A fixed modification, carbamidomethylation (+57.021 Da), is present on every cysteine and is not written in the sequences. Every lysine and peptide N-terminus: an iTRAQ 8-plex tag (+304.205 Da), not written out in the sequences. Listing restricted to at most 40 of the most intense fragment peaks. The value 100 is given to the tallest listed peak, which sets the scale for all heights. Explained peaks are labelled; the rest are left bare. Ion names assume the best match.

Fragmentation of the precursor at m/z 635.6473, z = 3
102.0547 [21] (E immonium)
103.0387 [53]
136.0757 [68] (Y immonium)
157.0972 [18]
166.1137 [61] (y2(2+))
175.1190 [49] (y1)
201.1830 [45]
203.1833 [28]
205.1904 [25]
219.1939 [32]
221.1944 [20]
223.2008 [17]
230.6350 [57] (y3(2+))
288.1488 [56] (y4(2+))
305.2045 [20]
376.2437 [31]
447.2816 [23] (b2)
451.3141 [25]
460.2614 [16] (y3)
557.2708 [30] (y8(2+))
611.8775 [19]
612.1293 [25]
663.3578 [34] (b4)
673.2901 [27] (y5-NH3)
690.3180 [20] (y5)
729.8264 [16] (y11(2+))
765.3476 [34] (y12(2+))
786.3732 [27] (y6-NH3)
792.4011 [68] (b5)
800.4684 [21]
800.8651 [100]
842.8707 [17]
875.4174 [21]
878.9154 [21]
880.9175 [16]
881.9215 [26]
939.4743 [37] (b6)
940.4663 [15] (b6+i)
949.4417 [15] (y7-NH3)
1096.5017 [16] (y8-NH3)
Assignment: AASEEFYIDDERR
Est. probability: 99%
Modifications: only the fixed ones
Chemical formula: C75[13C]7H125N22[15N]O29
Precursor error: -0.9 ppm
Measured neutral mass: 1903.920 Da
Stretches of unproven order: S3-E4, Y7-I8

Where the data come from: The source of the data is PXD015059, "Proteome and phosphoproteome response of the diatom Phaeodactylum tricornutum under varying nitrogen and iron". Origin (species): Phaeodactylum tricornutum. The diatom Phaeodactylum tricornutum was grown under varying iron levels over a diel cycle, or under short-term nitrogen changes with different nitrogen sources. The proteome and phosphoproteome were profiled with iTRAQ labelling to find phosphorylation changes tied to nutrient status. Conditions of this sample: material: cells; fraction: fraction 2. MS instrument: LTQ Orbitrap Velos.